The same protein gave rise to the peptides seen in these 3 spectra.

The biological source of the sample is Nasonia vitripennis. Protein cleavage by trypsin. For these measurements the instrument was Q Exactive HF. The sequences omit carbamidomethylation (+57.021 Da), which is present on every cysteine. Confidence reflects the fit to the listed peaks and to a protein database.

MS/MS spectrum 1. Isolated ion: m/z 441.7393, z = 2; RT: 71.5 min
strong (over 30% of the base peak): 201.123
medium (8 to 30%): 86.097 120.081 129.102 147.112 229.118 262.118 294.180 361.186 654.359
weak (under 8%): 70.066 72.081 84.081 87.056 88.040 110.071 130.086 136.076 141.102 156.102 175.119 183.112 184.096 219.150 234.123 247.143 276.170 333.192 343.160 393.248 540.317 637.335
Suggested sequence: DINFVFK
Confidence in the match: confident
Fragment annotation:
- 72.081: V immonium
- 84.081: K-NH3 immonium
- 86.097: L/I immonium
- 87.056: N immonium
- 88.040: a1
- 120.081: F immonium
- 129.102: y1-H2O
- 130.086: y1-NH3
- 147.112: y1
- 201.123: a2
- 219.150: FV-CO internal
- 229.118: b2
- 234.123: NF-CO internal
- 247.143: FV internal
- 262.118: NF internal
- 276.170: y2-H2O
- 294.180: y2
- 343.160: b3
- 361.186: NFV internal
- 393.248: y3
- 540.317: y4
- 637.335: y5-NH3
- 654.359: y5

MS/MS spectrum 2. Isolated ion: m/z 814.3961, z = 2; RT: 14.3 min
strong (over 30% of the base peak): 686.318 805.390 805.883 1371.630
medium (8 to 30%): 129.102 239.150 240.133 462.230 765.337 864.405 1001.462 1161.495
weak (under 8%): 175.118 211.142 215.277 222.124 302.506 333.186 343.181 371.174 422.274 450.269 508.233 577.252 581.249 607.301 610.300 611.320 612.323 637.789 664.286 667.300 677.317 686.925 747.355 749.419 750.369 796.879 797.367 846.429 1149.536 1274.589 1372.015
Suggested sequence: QKPLCHVTSDETGR
Confidence in the match: confident
Fragment annotation:
- 175.118: y1
- 211.142: PL internal
- 239.150: b2-H2O
- 240.133: b2-NH3
- 333.186: y3
- 371.174: PLC internal
- 450.269: b4-NH3
- 462.230: y4
- 508.233: PLCH internal
- 577.252: y5
- 581.249: y10 2+
- 607.301: PLCHV internal
- 610.300: b5-NH3
- 637.789: y11 2+
- 664.286: y6
- 677.317: y12-H2O 2+
- 686.318: y12 2+
- 747.355: b6-NH3
- 750.369: y13 2+
- 765.337: y7
- 805.390: precursor-H2O 2+
- 805.883: precursor-NH3 2+
- 846.429: b7-NH3
- 864.405: y8
- 1001.462: y9
- 1149.536: b10-NH3
- 1161.495: y10
- 1274.589: y11
- 1371.630: y12

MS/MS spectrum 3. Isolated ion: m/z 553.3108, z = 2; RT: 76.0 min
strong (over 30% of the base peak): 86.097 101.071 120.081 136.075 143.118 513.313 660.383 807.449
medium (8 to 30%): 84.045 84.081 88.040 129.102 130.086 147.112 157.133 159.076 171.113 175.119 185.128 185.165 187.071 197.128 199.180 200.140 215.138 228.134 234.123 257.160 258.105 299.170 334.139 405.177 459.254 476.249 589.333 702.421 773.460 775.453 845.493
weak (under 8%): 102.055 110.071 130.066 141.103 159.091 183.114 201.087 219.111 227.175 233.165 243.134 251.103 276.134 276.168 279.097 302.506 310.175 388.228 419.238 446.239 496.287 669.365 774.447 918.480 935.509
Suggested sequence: GLQFFPLQR
Confidence in the match: confident
Fragment annotation:
- 84.045: Q-NH3 immonium
- 86.097: L/I immonium
- 101.071: Q immonium
- 120.081: F immonium
- 143.118: a2
- 171.113: b2
- 175.119: y1
- 257.160: y4 2+
- 276.134: QF internal
- 299.170: b3
- 446.239: b4
- 496.287: y4-NH3
- 513.313: y4
- 660.383: y5
- 807.449: y6
- 918.480: y7-NH3
- 935.509: y7

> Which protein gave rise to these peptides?
Nodal modulator 1 (100118729, A0A7M7H8G7).

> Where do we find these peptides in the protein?
DINFVFK (113-119), QKPLCHVTSDETGR (252-265), GLQFFPLQR (460-468).

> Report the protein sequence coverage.
30 of 1210 residues covered (2%).